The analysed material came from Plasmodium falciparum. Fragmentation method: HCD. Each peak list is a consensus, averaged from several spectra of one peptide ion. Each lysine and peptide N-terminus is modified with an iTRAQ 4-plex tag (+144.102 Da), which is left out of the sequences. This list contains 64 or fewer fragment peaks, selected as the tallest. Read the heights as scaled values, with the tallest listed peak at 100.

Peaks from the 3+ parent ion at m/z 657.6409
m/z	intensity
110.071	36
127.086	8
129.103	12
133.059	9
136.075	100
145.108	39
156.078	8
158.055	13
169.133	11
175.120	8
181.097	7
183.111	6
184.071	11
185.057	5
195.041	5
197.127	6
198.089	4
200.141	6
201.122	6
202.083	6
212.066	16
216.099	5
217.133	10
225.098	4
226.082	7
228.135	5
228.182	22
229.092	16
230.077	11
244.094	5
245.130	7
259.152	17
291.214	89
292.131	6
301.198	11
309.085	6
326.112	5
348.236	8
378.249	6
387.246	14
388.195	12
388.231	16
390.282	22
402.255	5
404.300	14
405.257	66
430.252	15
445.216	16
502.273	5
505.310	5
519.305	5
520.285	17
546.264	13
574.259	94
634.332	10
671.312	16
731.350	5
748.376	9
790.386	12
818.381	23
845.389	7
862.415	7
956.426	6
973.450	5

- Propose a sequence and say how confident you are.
  NEGEPFYQNNNDNK [0.99]

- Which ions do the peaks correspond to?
  y1	291.214
y2	405.257
y3	520.285
y4	634.332
y5	748.376
y6	862.415
b1	259.152
b2	388.195
b3	445.216
b4	574.259
b5	671.312
b6	818.381
y2-H2O	387.246
y2-NH3	388.231
y3-H2O	502.273
y5-NH3	731.350
y6-NH3	845.389
y7-NH3	973.450
a4	546.264
a6	790.386
internal-ND-CO	202.083
internal-PF-CO	217.133
internal-NN	229.092
internal-ND	230.077
internal-PF	245.130
internal-YQ	292.131
imm. Y	136.075
intact tag	145.108